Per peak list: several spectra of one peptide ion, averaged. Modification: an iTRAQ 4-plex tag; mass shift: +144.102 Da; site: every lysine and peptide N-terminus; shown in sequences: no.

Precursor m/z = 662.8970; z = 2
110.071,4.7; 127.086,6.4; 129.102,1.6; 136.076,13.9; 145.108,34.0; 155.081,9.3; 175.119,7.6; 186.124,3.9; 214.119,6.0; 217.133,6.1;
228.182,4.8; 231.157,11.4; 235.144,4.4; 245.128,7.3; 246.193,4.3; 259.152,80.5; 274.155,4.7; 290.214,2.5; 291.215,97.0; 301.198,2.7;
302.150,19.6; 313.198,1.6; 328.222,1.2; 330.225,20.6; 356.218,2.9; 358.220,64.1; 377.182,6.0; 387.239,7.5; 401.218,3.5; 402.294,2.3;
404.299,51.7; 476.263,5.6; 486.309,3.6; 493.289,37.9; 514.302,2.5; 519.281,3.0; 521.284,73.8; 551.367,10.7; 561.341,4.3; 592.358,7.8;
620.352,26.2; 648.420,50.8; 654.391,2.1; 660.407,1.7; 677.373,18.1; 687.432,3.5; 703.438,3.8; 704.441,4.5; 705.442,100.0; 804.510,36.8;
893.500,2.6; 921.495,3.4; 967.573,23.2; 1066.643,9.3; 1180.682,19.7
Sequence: NVYVGPFIK (confidence 99%)
Calculated mass: 1323.7794 Da | Matched intensity: 87% | Bond coverage: 8 of 8 | Residues whose order the peaks leave open: none
Fragment ions:
* 291.22 = y1
* 404.30 = y2
* 551.37 = y3
* 648.42 = y4
* 705.44 = y5
* 804.51 = y6
* 967.57 = y7
* 1066.64 = y8
* 259.15 = b1
* 358.22 = b2
* 521.28 = b3
* 620.35 = b4
* 677.37 = b5
* 921.50 = b7
* 231.16 = a1
* 330.23 = a2
* 493.29 = a3
* 592.36 = a4
* 893.50 = a7
* 127.09 = internal-GP-CO
* 155.08 = internal-GP
* 217.13 = internal-PF-CO
* 245.13 = internal-PF
* 302.15 = internal-GPF
* 401.22 = internal-VGPF
* 136.08 = Y immonium
* 145.11 = cleaved tag

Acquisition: The sample was sourced from Plasmodium falciparum. These are HCD spectra.